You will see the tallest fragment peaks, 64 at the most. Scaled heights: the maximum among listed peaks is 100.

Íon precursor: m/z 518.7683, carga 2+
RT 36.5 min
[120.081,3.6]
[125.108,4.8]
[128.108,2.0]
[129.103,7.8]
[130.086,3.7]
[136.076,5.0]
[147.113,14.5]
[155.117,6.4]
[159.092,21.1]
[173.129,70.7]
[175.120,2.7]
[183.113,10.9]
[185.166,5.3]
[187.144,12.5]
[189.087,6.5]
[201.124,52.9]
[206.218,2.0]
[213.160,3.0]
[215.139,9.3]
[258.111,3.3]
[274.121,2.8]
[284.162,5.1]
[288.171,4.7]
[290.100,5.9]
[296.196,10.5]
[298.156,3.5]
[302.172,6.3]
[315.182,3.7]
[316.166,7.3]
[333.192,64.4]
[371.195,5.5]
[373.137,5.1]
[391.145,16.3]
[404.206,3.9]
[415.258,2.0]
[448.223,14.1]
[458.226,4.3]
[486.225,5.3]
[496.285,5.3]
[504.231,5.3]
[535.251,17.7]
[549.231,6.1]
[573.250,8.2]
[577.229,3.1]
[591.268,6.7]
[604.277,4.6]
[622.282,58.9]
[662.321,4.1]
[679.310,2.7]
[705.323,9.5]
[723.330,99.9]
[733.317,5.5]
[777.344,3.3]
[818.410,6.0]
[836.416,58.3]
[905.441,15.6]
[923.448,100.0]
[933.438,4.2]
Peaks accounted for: 923.448 y8, 723.330 y6, 173.129 a2, 333.192 y2, 622.282 y5, 836.416 y7, 201.124 b2, 159.092 immonium W, 535.251 y4, 391.145 internal-TSSD, 905.441 y8-H2O, 147.113 y1, 448.223 y3, 187.144 internal-LT-CO, 183.113 b2-H2O, 296.196 b3-H2O, 705.323 y6-H2O, 215.139 internal-LT, 129.103 y1-H2O, 316.166 y2-NH3, 189.087 internal-TS, 302.172 internal-SLT, 818.410 y7-H2O, 290.100 internal-SSD, 284.162 internal-SLT-H2O, 604.277 y5-H2O, 315.182 y2-H2O, 130.086 y1-NH3, 415.258 b4
Peptide: LSLTSSDWK 99%
Modifications: none | Precursor error: -1.6 ppm | Explained intensity: 85% | Observed mass: 1035.522 Da | Termini: one end was not made by the enzyme | Order not shown by the fragments: none

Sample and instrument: Cleavage enzyme: trypsin. Analysis was carried out on LTQ Orbitrap Elite.